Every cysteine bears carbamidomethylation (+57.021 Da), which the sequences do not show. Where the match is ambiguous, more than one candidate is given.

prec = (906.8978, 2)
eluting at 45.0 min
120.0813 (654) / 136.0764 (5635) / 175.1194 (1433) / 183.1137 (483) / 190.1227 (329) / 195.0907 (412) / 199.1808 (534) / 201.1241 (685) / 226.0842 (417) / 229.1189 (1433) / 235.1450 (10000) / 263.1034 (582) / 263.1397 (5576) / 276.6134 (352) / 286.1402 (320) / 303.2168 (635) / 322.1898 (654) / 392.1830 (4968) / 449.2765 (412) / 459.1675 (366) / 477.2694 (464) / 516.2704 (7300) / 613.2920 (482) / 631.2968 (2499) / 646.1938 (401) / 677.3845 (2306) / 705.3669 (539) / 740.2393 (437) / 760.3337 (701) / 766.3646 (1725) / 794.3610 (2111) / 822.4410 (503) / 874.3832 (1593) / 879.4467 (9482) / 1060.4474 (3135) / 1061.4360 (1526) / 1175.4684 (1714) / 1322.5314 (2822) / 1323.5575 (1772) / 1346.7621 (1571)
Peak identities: 175.1194 -> y1 +R, 322.1898 -> y2 +F, 516.2704 -> y4 +GH, 631.2968 -> y5 +N[Deamidated], 760.3337 -> y6 +E, 874.3832 -> y7 +N, 1060.4474 -> y9 +GE, 1175.4684 -> y10 +D, 263.1397 -> b2 +YV, 392.1830 -> b3 +E, 235.1450 -> a2, 201.1241 -> int VE-CO, 229.1189 -> int VE, 263.1034 -> int FD, 120.0813 -> imm. F, 136.0764 -> imm. Y
What it could be:
* YVEVFDGENEN[Deamidated]GHFR, very high, 99%
Modifications: deamidation on N11 | Monoisotopic mass: 1811.7751 Da | Error: +3.3 ppm | Organism: Homo sapiens | Precursor neutral mass: 1811.781 Da | Order taken from the database: Y1-V2, V4-F5, G7-E8, G12-H13

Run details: Organism(s): Homo sapiens. Fragmentation mode: HCD.